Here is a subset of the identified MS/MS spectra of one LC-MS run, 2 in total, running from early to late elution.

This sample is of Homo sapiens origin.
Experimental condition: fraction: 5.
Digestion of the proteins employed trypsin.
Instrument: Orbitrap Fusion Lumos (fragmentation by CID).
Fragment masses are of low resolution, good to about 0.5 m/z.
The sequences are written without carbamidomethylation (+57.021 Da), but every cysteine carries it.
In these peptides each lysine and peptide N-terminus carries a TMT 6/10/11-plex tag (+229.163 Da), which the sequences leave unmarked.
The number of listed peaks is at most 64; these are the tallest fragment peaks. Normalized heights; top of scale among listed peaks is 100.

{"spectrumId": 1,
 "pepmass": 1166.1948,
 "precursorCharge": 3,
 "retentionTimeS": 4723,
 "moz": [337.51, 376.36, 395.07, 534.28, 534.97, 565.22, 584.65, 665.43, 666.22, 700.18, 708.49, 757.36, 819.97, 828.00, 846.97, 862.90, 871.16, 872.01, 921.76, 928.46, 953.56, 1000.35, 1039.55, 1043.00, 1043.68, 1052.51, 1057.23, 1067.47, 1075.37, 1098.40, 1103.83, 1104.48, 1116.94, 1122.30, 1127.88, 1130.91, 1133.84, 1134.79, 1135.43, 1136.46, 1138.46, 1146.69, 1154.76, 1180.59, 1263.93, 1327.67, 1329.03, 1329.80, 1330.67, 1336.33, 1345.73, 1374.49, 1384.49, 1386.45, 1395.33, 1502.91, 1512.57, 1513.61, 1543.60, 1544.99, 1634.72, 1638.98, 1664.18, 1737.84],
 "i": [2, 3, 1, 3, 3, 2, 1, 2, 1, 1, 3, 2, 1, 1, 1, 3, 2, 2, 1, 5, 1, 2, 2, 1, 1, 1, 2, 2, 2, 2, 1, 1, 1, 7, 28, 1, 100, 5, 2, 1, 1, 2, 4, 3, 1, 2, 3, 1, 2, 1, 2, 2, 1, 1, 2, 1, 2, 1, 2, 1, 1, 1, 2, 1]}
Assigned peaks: 376.36 [y1+], 708.49 [y4+], 1543.60 [y11+], 534.28 [b5++], 665.43 [b7++], 872.01 [b11-H3PO4++], 928.46 [b12-H3PO4++], 1180.59 [b16-H3PO4++], 1512.57 [b22-H3PO4++], 1133.84 [p-H3PO4+++]
Candidate sequences:
1) SKDYDVYS[+79.9663]DNDICSQESEDNFAK, near certain

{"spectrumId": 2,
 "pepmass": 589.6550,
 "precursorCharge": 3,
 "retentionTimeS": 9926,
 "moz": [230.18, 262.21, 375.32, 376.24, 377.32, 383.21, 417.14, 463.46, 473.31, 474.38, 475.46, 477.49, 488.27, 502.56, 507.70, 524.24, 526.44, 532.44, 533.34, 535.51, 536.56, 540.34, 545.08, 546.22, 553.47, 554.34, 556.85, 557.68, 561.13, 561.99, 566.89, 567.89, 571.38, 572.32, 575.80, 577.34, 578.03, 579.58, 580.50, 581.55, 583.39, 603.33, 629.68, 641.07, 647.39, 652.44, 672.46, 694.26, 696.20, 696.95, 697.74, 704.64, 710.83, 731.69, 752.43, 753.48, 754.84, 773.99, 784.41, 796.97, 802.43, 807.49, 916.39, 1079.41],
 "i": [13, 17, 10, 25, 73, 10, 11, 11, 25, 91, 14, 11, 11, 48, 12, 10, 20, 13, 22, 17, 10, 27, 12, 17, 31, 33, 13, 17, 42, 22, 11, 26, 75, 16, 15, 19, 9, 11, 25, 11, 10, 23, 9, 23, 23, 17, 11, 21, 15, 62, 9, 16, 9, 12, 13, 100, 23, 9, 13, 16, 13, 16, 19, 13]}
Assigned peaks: 262.21 [y2+], 375.32 [y3+], 474.38 [y4+], 603.33 [y5+], 694.26 [b4+], 807.49 [b5+], 526.44 [b7++], 696.95 [b10++], 753.48 [b11++], 796.97 [b12++], 477.49 [b7-H3PO4++], 704.64 [b11-H3PO4++], 647.39 [b9++ or y11-H2O++], 475.46 [y4+ M+1]
Candidate sequences:
1) LLS[+79.9663]ALEDLEVLSR, very likely